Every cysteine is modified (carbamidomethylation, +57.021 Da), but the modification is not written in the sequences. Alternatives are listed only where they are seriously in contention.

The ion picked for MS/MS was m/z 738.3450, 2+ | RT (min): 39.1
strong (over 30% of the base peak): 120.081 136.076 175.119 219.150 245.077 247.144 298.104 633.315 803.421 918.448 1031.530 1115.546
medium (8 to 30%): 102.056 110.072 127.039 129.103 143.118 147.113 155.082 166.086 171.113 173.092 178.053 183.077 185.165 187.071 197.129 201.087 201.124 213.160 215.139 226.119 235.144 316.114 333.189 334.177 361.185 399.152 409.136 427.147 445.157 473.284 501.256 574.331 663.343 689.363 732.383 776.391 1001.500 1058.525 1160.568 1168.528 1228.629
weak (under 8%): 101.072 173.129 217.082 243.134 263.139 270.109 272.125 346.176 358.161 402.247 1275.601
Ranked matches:
#1 EADEIDAVCANLR	high, 99%
Modifications: only the fixed ones | Chemical formula: C59H98N18O24S | Monoisotopic mass: 1474.6722 Da | Mass error: +2.2 ppm | Share of listed intensity explained: 39% | Neutral mass: 1474.675 Da | Order not fixed by the main ion series: E1-A2, N11-L12
Ions assigned:
- 102.056: a1
- 173.092: a2
- 175.119: y1
- 183.077: b2-H2O
- 201.087: b2
- 298.104: b3-H2O
- 316.114: b3
- 358.161: internal DEI
- 402.247: y3
- 427.147: b4-H2O
- 445.157: b4
- 473.284: y4
- 633.315: y5
- 732.383: y6
- 803.421: y7
- 918.448: y8
- 1031.530: y9
- 1160.568: y10
- 1275.601: y11
Likely interfering peptide: FVIGGPQSDAGLTGR (2+), giving b2 247.144, y3 333.189, y6 574.331, y7 689.363, y8 776.391, y10 1001.500, y11 1058.525, y12 1115.546, y13 1228.629

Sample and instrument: Origin (species): Macrostomum lignano. Sample details: strain: DV1; material: tail tissue; extract: deglycosylated. Enzyme: trypsin. Recorded with HCD fragmentation (instrument: Q Exactive).